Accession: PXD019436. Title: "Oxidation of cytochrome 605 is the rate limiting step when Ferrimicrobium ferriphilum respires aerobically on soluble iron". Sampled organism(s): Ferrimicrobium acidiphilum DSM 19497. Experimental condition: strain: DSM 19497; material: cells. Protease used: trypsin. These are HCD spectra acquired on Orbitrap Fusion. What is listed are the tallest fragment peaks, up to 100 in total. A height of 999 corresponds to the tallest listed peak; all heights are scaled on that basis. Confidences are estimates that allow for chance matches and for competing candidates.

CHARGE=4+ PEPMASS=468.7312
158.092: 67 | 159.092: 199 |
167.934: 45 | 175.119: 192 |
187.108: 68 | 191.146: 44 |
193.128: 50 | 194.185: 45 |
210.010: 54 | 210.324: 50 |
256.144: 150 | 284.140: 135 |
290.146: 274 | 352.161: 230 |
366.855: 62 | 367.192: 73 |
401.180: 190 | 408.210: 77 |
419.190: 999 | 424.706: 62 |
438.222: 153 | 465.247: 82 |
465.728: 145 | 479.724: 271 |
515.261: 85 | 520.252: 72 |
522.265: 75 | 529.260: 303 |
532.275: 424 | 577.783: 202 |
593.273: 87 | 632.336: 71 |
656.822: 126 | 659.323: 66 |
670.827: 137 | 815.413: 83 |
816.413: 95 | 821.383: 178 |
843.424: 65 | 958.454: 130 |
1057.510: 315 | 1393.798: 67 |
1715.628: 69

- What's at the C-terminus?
  Arginine, i.e. R.

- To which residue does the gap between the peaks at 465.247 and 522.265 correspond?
  Spacing 57.018 -> glycine (G), residue mass 57.021.

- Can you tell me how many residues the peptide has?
  Residue count: 16.

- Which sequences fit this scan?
  DVHIGPSDHVPWLEDR
How sure: very high, 99%

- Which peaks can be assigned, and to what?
  y1 (175.119); y2 (290.146); y3 (419.190); y4 (532.275); y6 (815.413); y6^2+ (408.210); b3 (352.161); b4 (465.247); b5 (522.265); b8 (821.383); b9 (958.454); b9^2+ (479.724); b10 (1057.510); b10^2+ (529.260); b11^2+ (577.783); b12^2+ (670.827); y1-NH3 (158.092); y3-H2O (401.180); b10-H2O^2+ (520.252); a2 (187.108); int(PW-CO) (256.144); int(PW) (284.140); imm. W (159.092)